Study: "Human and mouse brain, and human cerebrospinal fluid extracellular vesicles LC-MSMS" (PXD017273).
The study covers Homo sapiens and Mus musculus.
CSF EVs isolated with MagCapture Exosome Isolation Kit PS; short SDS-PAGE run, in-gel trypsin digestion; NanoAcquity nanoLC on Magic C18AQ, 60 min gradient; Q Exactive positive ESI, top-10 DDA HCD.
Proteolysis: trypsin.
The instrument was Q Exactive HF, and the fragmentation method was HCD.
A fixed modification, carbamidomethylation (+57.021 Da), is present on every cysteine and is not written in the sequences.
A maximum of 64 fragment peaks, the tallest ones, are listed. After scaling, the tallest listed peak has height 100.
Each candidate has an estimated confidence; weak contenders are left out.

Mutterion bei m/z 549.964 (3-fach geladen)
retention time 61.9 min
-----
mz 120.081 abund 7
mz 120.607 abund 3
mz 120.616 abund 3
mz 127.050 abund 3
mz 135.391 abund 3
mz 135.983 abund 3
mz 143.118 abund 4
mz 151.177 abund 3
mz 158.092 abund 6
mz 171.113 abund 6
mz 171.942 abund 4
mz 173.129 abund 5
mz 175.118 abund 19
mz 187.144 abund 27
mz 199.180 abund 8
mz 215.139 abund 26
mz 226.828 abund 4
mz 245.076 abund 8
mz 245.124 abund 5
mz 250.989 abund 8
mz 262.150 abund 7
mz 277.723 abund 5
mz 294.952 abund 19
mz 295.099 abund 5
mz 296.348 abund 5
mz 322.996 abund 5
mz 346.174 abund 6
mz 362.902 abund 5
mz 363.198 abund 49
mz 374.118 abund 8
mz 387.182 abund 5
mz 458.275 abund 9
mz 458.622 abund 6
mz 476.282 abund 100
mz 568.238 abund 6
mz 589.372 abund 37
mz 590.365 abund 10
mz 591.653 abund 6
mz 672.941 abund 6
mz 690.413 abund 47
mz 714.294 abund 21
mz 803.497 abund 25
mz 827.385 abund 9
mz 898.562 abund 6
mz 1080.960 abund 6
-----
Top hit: LGTDEESILTLLTSR
Reliability: 0.99
Backbone bonds with an ion: 8 of 14; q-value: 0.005; From protein: Annexin A5 (ANXA5, P08758); Location: 31-45; Taxon: Homo sapiens; Peptide ends: one end was not made by the enzyme; Order not shown by the fragments: L1-G2, T3-I8
Peak identities: {"143.118": "a2", "158.092": "y1-NH3", "171.113": "b2", "175.118": "y1", "187.144": "int. LT-CO", "215.139": "int. LT", "245.076": "int. DE", "245.124": "y2-NH3", "262.150": "y2", "346.174": "y3-NH3", "363.198": "y3", "374.118": "int. DEE", "458.275": "y4-H2O", "476.282": "y4", "589.372": "y5", "690.413": "y6", "714.294": "b7-H2O", "803.497": "y7", "827.385": "b8-H2O"}